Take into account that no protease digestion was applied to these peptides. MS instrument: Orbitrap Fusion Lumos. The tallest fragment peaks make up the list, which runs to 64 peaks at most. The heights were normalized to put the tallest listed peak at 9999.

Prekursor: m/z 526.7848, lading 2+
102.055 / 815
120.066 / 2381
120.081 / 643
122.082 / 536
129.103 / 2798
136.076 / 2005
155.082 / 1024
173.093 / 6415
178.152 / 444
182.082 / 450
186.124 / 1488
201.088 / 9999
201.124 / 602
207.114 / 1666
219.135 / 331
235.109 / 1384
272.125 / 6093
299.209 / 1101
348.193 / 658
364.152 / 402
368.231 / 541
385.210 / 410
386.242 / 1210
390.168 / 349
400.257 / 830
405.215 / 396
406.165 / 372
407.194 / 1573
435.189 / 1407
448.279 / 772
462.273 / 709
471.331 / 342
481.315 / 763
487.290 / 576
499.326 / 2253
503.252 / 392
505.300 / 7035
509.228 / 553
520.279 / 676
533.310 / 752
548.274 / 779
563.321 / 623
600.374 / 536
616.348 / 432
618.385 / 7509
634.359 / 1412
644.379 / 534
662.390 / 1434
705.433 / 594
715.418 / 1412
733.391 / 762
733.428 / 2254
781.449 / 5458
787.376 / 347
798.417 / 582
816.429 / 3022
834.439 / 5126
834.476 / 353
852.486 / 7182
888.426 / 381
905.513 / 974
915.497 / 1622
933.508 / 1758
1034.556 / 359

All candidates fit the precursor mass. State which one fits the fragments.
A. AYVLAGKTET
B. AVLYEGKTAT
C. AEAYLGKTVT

Option C. Matched b and y ions per candidate: 3 for A, 2 for B and 14 for C.

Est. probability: 99%
Identified fragments: 201.088 [b2] | 618.385 [y6] | 852.486 [y8] | 505.300 [y5] | 173.093 [a2] | 272.125 [b3] | 781.449 [y7] | 834.439 [b8] | 816.429 [b8-H2O] | 120.066 [y1] | 136.076 [immonium Y] | 933.508 [b9] | 207.114 [internal AY-CO] | 915.497 [b9-H2O] | 407.194 [a4] | 186.124 [internal GK] | 435.189 [b4] | 235.109 [internal AY] | 386.242 [internal GKTV] | 299.209 [internal LGK] | 905.513 [a9] | 400.257 [internal LGKT] | 102.055 [y1-H2O] | 548.274 [b5] | 448.279 [y4] | 733.391 [b7] | 462.273 [internal YLGK] | 520.279 [a5] | 348.193 [internal AYL] | 201.124 [y2-H2O] | 487.290 [y5-H2O] | 600.374 [y6-H2O] | 364.152 [internal EAY] | 405.215 [internal AYLG] | 834.476 [y8-H2O] | 219.135 [y2]